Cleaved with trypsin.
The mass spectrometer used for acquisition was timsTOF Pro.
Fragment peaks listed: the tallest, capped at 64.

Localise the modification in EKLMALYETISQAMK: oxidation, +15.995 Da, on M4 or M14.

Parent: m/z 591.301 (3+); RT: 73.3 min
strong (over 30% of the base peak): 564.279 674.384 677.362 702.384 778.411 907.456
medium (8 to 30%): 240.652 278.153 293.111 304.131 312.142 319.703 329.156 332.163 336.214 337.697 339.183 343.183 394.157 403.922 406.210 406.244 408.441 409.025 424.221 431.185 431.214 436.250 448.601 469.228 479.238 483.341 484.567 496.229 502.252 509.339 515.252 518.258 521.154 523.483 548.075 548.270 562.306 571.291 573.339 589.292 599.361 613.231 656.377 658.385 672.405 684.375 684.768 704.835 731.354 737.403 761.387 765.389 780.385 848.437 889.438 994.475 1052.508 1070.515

M4 fits y5 at 564.279, y6 at 677.362 and y7 at 778.411; the alternative, M14, fails to. The peptide is EKLM(ox)ALYETISQAMK; the site is M4.

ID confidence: 99%
Annotated peaks: 564.28 y5, 778.41 y7, 677.36 y6, 702.38 b6, 907.46 y8, 674.38 a6, 684.38 b6-H2O, 589.29 b5, 571.29 b5-H2O, 889.44 y8-H2O, 994.48 b8, 1070.52 y9, 278.15 y2, 339.18 y6^2+, 518.26 b4, 293.11 int. YE, 394.16 int. YET, 548.27 b9^2+, 424.22 b7-H2O^2+, 761.39 y7-NH3, 343.18 b6-NH3^2+, 1052.51 y9-H2O, 431.21 int. ETIS, 332.16 y3-NH3